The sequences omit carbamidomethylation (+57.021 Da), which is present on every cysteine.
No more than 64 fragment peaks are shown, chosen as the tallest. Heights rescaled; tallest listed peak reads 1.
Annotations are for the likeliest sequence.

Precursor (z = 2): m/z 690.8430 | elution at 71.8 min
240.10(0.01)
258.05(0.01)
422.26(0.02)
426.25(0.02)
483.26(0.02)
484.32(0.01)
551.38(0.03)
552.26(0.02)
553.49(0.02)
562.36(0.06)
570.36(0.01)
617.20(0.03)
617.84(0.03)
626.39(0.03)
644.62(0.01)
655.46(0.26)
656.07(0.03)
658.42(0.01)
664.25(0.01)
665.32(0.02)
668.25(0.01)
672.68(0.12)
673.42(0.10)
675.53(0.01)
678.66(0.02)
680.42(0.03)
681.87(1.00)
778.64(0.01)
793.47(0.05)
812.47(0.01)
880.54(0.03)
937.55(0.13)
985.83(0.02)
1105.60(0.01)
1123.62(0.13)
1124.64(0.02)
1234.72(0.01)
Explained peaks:
681.87 → parent-H2O++
937.55 → y8
1123.62 → y9
673.42 → a6
562.36 → y9++
793.47 → y6
680.42 → y5
551.38 → y4
880.54 → y7
626.39 → y10++
483.26 → b4-H2O
426.25 → b3-H2O
422.26 → y3
1124.64 → y9 isotope
240.10 → b2-H2O
1105.60 → y9-H2O
Candidate: EQWGSLEEFKK
Match confidence: 0.99
Elemental formula: C63H93N15O20; Monoisotopic mass: 1379.6721 Da; Cleavages seen: 8 of 10; Protein: Superoxide dismutase [Mn/Fe] 1 (sodA, P0A0J1); Species: Staphylococcus aureus; Precursor neutral mass: 1379.671 Da; Residues whose order the peaks leave open: F9-K11

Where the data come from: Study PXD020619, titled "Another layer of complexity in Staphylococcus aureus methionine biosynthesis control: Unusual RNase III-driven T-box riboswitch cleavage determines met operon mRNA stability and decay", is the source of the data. Sample species: Staphylococcus aureus subsp. aureus str. Newman. The digestion used trypsin. Fragmentation mode: CID. The fragment scans are low resolution (about ±0.5 m/z).